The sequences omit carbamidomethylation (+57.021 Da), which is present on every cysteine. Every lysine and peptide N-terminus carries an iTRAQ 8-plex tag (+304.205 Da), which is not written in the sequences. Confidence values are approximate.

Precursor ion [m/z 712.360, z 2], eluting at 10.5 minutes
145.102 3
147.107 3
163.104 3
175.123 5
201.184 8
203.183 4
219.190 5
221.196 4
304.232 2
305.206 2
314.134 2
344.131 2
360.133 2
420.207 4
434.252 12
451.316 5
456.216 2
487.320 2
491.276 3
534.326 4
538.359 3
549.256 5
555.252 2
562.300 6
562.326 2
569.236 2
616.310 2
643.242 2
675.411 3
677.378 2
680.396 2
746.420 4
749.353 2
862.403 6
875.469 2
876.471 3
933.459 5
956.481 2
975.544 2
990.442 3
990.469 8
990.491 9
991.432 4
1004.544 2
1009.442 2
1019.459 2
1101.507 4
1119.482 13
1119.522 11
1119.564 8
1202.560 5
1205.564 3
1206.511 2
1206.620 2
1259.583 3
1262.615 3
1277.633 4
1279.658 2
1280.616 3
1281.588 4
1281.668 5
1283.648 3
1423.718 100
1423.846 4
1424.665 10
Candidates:
- EGALAEENMR [0.90]
Formula: C51[13C]7H98N17[15N]O21S | Calculated monoisotopic mass: 1422.7080 Da | Matched intensity: 43% | Backbone bonds with an ion: 7 of 9 | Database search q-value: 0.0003 | Order not shown by the fragments: N8-R10
Marked peaks: 420.207: y3 | 434.252: b1 | 491.276: b2 | 534.326: a3 | 675.411: b4 | 746.420: b5 | 862.403: y7 | 875.469: b6 | 933.459: y8 | 990.469: y9 | 1423.718: prec

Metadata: Sample: Arachis hypogaea. Protease: trypsin. Instrument = TripleTOF 5600.